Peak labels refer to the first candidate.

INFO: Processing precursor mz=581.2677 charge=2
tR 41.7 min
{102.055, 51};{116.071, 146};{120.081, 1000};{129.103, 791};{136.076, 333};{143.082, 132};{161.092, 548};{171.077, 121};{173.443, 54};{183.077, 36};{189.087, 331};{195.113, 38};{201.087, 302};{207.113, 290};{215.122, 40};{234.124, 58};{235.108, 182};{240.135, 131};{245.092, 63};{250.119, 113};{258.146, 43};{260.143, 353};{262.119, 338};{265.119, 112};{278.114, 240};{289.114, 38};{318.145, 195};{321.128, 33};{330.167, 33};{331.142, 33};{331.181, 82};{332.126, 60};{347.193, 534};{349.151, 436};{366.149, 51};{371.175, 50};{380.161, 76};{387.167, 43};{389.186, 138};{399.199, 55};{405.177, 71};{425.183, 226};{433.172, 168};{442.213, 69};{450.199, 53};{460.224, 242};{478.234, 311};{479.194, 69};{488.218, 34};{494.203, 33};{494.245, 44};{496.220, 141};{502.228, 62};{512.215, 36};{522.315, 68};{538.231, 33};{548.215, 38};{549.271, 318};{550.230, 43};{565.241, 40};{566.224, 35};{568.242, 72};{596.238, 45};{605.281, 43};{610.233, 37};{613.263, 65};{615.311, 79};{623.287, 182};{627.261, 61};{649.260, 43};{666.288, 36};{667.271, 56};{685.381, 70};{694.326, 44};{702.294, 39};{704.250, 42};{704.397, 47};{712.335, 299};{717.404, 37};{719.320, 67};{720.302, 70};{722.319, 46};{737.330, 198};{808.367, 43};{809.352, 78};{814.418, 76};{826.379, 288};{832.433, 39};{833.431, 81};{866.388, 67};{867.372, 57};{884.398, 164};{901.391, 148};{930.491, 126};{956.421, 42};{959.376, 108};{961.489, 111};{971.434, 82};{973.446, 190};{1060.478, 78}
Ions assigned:
immonium E	102.055
immonium F	120.081
immonium Y	136.076
a2	161.092
b2-H2O	171.077
b2	189.087
y2-H2O	201.087
int. SF-CO	207.113
int. FN-CO	234.124
int. SF	235.108
int. KE-H2O	240.135
int. NY-CO	250.119
int. KE	258.146
int. MK	260.143
int. FN	262.119
int. NY	278.114
b3-H2O	318.145
y3-NH3	330.167
int. SFN-H2O	331.142
int. AMK	331.181
y3	347.193
int. SFN	349.151
int. YAM	366.149
int. MKE-H2O	371.175
int. MKE	389.186
y7-NH3^2	405.177
int. FNY	425.183
b4-NH3	433.172
b4	450.199
y4-H2O	460.224
y4	478.234
int. YAMK	494.245
int. FNYA	496.220
int. SFNY	512.215
y5	549.271
b5-NH3	596.238
b5	613.263
b6-H2O	666.288
b6-NH3	667.271
y6-H2O	694.326
y6	712.335
y7-H2O	808.367
y7-NH3	809.352
y7	826.379
y8-NH3	956.421
y8	973.446
y9	1060.478
Match: TSFNYAMKEA, probability 0.99
PTMs: none
Molecular formula: C51H76N12O17S
Calculated monoisotopic mass: 1160.5172 Da
Precursor mass error: +3.1 ppm
Intensity explained: 67%
Bonds covered: 7 of 9
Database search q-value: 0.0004
Organism: Homo sapiens
Residues whose order the peaks leave open: K8-A10

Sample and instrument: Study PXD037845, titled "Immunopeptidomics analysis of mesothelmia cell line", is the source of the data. The biological source of the sample is Homo sapiens. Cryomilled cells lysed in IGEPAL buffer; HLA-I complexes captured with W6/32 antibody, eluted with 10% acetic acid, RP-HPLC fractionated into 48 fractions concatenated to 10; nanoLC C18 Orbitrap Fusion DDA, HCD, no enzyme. No protease was added before measurement. MS instrument: Orbitrap Fusion.